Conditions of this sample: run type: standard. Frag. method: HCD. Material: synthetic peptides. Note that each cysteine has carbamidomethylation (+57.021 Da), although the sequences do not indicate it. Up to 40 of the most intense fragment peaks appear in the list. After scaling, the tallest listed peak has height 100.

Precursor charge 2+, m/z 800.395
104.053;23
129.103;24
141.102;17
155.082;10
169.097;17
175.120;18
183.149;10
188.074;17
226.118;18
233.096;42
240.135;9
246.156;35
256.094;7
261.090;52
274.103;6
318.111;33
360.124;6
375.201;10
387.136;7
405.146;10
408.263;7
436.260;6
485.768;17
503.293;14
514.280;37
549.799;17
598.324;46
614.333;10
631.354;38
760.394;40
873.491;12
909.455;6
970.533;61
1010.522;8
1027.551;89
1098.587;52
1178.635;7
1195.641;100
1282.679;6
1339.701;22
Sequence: MEGSPAGPIEQKEAR [99%]
Modifications: none; Molecular formula: C66H110N20O24S; Monoisotopic mass: 1598.7723 Da; Bonds covered: 13 of 14; Neutral mass: 1598.775 Da; Residues whose order the peaks leave open: M1-E2
Fragment matches: y11 at 1195.641, y9 at 1027.551, y8 at 970.533, y10 at 1098.587, b2 at 261.090, y11^2+ at 598.324, a2 at 233.096, y6 at 760.394, y5 at 631.354, y9^2+ at 514.280, y2 at 246.156, b3 at 318.111, M immonium at 104.053, y13 at 1339.701, y1 at 175.120, int. PAG at 226.118, int. PA-CO at 141.102, y8^2+ at 485.768, y10^2+ at 549.799, int. PA at 169.097, y4 at 503.293, y7 at 873.491, y3 at 375.201, b4 at 405.146, y5-NH3 at 614.333, int. GP at 155.082, y9-NH3 at 1010.522, b4-H2O at 387.136, y11-NH3 at 1178.635, int. EGS-H2O at 256.094, int. EGS at 274.103, y12 at 1282.679